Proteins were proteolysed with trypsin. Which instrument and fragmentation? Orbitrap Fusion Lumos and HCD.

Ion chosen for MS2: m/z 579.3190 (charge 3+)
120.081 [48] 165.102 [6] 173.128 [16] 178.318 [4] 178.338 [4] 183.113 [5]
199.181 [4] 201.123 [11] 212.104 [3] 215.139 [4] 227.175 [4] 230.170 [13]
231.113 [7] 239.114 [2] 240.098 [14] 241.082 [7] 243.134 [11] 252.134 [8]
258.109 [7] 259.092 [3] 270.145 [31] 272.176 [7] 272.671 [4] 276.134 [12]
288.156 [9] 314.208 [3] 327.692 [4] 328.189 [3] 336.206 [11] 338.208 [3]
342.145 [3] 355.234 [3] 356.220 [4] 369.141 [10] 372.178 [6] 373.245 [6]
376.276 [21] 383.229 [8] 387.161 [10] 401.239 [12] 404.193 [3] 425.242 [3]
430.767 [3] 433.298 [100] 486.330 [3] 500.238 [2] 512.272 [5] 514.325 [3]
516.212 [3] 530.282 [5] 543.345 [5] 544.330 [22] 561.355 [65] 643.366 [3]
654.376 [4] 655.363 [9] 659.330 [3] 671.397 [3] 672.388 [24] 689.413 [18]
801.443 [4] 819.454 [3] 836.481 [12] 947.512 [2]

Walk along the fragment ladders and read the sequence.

Precursor at m/z 579.3190 and 3+, hence neutral mass 1734.935 Da.

y series, read from the C-terminus, starting from water plus a proton (19.018):
y1 376.276: +357.258 = K(+229.16)
y2 433.298: +57.022 = G
y3 561.355: +128.057 = Q
y4 689.413: +128.058 = Q
y5 836.481: +147.068 = F
Intact peptide (MH+) less the final y ion: 899.46 = an unread stretch

b ions: N-terminus first, starting mass one proton (1.007):
b2 201.123: +200.116 = possibly L/I + S, or T + V (order not shown)
b3 288.156: +87.033 = S
b4 401.239: +113.083 = L/I
b5 514.325: +113.086 = L/I
b6 643.366: +129.041 = E

The complement of y 836.481 lies 257.10 from b 643.366: possibly A + W, or C(+57.02) + P, or E + Q (order not shown)

What the steps support is (200.116 Da)SLLE(257.10 Da)FQQGK(tmt); they leave the rest open. Mass does not tell L from I, so L stands for either.

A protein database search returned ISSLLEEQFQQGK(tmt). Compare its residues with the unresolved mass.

The gap of 200.116 is IS, calculated 200.116.
The gap of 257.10 is EQ, calculated 257.101.
Its calculated mass is 1734.936 Da, and the precursor gives 1734.935.

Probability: 99%
Peak labels: 120.081 -> Imm-F | 173.128 -> a2 | 183.113 -> b2-H2O | 199.181 -> internal-LL-CO | 201.123 -> b2 | 215.139 -> internal-LE-CO | 227.175 -> internal-LL | 230.170 -> cleaved tag | 240.098 -> internal-EQ-H2O | 241.082 -> internal-EE-H2O | 243.134 -> internal-LE | 258.109 -> internal-EQ | 259.092 -> internal-EE | 270.145 -> b3-H2O | 272.671 -> y3-NH3++ | 276.134 -> internal-QF | 288.156 -> b3 | 314.208 -> internal-SLL | 338.208 -> internal-LLE-H2O | 356.220 -> internal-LLE | 372.178 -> internal-LEE | 373.245 -> a4 | 376.276 -> y1 | 383.229 -> b4-H2O | 401.239 -> b4 | 404.193 -> internal-QFQ | 433.298 -> y2 | 486.330 -> a5 | 500.238 -> internal-LEEQ | 514.325 -> b5 | 543.345 -> y3-H2O | 544.330 -> y3-NH3 | 561.355 -> y3 | 643.366 -> b6 | 672.388 -> y4-NH3 | 689.413 -> y4 | 819.454 -> y5-NH3 | 836.481 -> y5 | 947.512 -> y6-NH3